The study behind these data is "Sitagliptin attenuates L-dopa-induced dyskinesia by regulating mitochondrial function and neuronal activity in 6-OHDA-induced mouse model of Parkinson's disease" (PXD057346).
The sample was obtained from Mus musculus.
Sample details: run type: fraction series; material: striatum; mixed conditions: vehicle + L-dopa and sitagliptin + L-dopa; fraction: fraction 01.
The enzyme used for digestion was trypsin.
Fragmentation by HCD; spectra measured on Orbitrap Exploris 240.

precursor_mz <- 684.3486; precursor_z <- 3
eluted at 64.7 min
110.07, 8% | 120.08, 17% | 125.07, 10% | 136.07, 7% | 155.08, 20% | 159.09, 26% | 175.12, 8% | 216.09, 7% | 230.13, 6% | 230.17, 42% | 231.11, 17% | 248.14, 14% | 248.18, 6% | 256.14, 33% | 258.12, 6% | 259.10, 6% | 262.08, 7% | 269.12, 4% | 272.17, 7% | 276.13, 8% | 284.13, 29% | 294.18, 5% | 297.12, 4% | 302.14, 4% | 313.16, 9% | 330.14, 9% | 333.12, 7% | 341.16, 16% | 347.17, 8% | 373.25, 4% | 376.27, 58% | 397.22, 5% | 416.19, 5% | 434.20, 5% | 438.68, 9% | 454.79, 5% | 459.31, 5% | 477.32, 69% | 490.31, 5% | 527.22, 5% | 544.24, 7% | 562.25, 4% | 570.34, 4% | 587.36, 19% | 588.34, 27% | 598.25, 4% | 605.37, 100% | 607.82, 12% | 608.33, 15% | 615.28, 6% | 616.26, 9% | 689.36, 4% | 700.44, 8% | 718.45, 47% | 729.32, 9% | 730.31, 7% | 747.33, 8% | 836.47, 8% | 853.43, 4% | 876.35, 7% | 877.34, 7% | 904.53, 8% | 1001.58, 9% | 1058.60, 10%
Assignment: QFASQANM(+15.99)VGPWIQTK(+229.16), probability 0.99
Formula: C89[13C]4H144N23[15N]O26S
Calculated mass: 2050.0509 Da
Mass error: -13.1 ppm
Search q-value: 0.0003
From protein: Alpha-actinin-4 (Actn4, P57780)
Location: 654-669
Protein's organism: Mus musculus
Observed mass: 2050.024 Da
Residues whose order the peaks leave open: Q1-F2, A6-N7, M8-V9
Fragment matches: 120.08 imm F | 155.08 int GP | 159.09 imm W | 216.09 int SQ | 230.17 cleaved tag | 248.14 a2 | 256.14 int PW-CO | 258.12 b2-H2O | 259.10 b2-NH3 | 262.08 int NM(+15.99) | 276.13 b2 | 284.13 int PW | 294.18 y3-H2O++ | 330.14 b3-NH3 | 333.12 int ANM(+15.99) | 341.16 int GPW | 347.17 b3 | 376.27 y1 | 397.22 int PWI | 416.19 b4-H2O | 434.20 b4 | 459.31 y2-H2O | 477.32 y2 | 544.24 b5-H2O | 562.25 b5 | 570.34 y8-H2O++ | 587.36 y3-H2O | 588.34 y3-NH3 | 605.37 y3 | 615.28 b6-H2O | 616.26 b6-NH3 | 700.44 y4-H2O | 718.45 y4 | 729.32 b7-H2O | 730.31 b7-NH3 | 747.33 b7 | 876.35 b8-H2O | 877.34 b8-NH3 | 904.53 y5 | 1001.58 y6 | 1058.60 y7